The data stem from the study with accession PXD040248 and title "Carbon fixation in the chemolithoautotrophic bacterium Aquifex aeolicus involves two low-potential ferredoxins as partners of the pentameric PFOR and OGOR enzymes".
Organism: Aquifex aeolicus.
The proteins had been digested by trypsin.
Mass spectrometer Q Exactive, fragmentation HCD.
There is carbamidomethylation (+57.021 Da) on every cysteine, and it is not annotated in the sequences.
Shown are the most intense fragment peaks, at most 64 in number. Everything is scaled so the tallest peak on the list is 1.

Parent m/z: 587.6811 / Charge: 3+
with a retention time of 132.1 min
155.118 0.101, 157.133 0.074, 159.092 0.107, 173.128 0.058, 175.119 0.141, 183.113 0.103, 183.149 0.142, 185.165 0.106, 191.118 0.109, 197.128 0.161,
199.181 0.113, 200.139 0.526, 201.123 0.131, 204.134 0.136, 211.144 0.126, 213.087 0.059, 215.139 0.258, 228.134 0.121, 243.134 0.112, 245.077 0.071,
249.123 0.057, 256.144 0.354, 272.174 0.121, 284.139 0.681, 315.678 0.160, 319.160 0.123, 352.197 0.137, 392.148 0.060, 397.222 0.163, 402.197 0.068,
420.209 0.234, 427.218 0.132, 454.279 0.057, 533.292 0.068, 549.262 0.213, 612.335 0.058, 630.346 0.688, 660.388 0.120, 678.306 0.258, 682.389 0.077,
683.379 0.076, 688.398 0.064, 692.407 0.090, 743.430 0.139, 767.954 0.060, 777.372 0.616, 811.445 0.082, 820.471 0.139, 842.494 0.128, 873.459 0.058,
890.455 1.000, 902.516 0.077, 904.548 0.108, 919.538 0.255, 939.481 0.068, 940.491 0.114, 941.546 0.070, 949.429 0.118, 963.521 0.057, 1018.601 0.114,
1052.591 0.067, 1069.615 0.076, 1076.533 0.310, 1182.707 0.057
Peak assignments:
mz,ion
200.139,a2
204.134,y2
228.134,b2
315.678,y6^2+
319.160,y3
352.197,int. LTH
402.197,y4-H2O
420.209,y4
427.218,int. PITN[Deamidated]
533.292,y5
612.335,y6-H2O
630.346,y6
660.388,y12^2+
692.407,b6
743.430,y7
820.471,b7
842.494,y8
902.516,b8-NH3
919.538,b8
1018.601,b9
1052.591,y10-NH3
1069.615,y10
1182.707,y11
First choice: NLLTHLQVVLPITN[Deamidated]GK
Estimated confidence: 99%
Modified residues: deamidation on N14
Chemical formula: C80H137N21O23
Theoretical neutral mass: 1760.0196 Da
Intensity explained: 35%
Bonds covered: 12 of 15
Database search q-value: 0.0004
Source protein: YjbQ family protein (aq_2013, O67812)
Taxon: Aquifex aeolicus
Neutral mass: 1760.021 Da
Residues whose order the peaks leave open: N1-L2, L3-T4, G15-K16